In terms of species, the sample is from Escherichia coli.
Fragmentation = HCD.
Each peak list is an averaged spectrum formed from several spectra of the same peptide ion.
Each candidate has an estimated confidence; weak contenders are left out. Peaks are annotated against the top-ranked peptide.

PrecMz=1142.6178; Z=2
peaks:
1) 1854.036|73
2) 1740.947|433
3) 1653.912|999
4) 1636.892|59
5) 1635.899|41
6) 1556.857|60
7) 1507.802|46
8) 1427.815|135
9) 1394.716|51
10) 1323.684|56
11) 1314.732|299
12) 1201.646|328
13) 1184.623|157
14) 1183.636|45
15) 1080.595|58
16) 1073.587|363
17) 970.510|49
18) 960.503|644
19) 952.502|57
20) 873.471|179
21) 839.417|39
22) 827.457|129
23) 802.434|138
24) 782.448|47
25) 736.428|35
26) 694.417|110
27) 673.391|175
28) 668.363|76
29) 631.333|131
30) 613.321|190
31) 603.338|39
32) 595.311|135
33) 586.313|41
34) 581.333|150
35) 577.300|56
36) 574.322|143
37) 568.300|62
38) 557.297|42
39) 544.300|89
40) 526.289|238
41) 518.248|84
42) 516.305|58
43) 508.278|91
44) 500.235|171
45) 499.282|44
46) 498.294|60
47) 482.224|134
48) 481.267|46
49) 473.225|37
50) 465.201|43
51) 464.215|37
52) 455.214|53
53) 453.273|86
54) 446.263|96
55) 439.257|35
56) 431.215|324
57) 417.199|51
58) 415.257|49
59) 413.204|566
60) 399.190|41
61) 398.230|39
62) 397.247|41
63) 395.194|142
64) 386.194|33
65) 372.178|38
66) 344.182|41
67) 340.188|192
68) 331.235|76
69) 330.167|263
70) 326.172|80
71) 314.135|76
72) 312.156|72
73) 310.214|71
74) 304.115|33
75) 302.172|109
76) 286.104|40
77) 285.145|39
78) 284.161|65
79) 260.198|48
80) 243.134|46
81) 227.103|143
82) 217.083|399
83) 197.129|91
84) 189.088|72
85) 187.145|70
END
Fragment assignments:
m/z 189.088: a2
m/z 217.083: b2
m/z 227.103: int. PE
m/z 243.134: int. EL
m/z 260.198: y2
m/z 302.172: a3
m/z 312.156: b3-H2O
m/z 314.135: int. SPE
m/z 326.172: int. ELT-H2O
m/z 330.167: b3
m/z 331.235: y3
m/z 340.188: int. PEL
m/z 344.182: int. ELT
m/z 413.204: b4-H2O
m/z 415.257: int. LTLS
m/z 431.215: b4
m/z 446.263: y4
m/z 453.273: int. PELL
m/z 516.305: a5
m/z 526.289: b5-H2O
m/z 544.300: b5
m/z 557.297: y5-NH3
m/z 574.322: y5
m/z 581.333: int. PELLQ
m/z 603.338: a6
m/z 613.321: b6-H2O
m/z 631.333: b6
m/z 673.391: y6
m/z 694.417: int. PELLQI
m/z 802.434: y7
m/z 827.457: y15++
m/z 839.417: b8-H2O
m/z 873.471: y8
m/z 952.502: b9-H2O
m/z 960.503: y9
m/z 970.510: b9
m/z 1073.587: y10
m/z 1183.636: y11-H2O
m/z 1184.623: y11-NH3
m/z 1201.646: y11
m/z 1314.732: y12
m/z 1427.815: y13
m/z 1556.857: y14
m/z 1635.899: y15-H2O
m/z 1636.892: y15-NH3
m/z 1653.912: y15
m/z 1740.947: y16
m/z 1854.036: y17
Possible sequences:
1) SELTLSPELLQISAEVQDALK [0.99]
PTMs: none
Theoretical neutral mass: 2283.2210 Da
Explained intensity: 78%
Bond coverage: 18 of 20